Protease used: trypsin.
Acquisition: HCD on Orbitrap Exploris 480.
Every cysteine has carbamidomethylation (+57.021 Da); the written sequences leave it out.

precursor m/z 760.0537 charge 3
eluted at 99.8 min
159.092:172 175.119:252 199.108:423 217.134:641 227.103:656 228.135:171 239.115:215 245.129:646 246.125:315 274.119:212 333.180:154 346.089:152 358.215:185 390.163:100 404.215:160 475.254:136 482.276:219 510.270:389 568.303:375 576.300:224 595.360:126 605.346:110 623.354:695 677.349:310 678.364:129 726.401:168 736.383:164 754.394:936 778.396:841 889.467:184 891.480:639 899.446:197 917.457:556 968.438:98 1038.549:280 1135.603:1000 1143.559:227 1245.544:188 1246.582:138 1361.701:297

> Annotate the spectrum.
333.180,y3
404.215,y4
475.254,y5
576.300,y6
677.349,y7
778.396,y8
891.480,y9
1038.549,y10
1135.603,y11
568.303,y11^2
1361.701,y13
239.115,b2
510.270,b5
623.354,b6
754.394,b7
917.457,b8
1143.559,b10
605.346,b6-18
736.383,b7-18
899.446,b8-18
482.276,a5
595.360,a6
726.401,a7
889.467,a8
199.108,internal PE-28
217.134,internal PF-28
227.103,internal PE
245.129,internal PF
358.215,internal ILM

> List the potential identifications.
#1 HTTGILMYPEPFITTTAAGEK (0.99)